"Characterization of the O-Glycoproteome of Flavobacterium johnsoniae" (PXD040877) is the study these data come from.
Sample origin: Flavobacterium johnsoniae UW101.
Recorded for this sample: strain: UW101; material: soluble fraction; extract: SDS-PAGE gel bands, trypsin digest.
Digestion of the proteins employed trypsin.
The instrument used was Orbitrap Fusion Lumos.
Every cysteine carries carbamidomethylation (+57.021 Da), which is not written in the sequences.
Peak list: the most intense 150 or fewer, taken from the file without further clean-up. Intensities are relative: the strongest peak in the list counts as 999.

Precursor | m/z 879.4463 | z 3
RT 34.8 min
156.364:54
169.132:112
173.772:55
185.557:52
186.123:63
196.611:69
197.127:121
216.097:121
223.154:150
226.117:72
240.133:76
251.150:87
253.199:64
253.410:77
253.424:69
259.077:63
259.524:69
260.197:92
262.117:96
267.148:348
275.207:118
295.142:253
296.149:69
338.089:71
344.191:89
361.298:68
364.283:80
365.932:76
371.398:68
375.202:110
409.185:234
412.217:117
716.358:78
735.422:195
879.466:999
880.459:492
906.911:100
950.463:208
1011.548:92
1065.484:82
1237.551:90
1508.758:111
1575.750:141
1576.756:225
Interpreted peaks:
mz,ion
267.148,a2
275.207,y2
295.142,b2
296.149,b2 isotope
344.191,int SQK
375.202,int FNL
409.185,b3
412.217,int PVSQ
716.358,y5
950.463,y7
1065.484,y8
1575.750,y13
1576.756,y13 isotope
Suggested sequence: FFNLPVSQKPIQTAN[+0.9840]SFYYDKK (probable, 90%)
Chemical formula: C125H182N28O35 | Monoisotopic mass: 2635.3322 Da | Error: -5.7 ppm | Share of listed intensity explained: 34% | Measured neutral mass: 2635.317 Da | Order not fixed by the main ion series: L4-K9, P10-A14, S16-F17, Y18-D20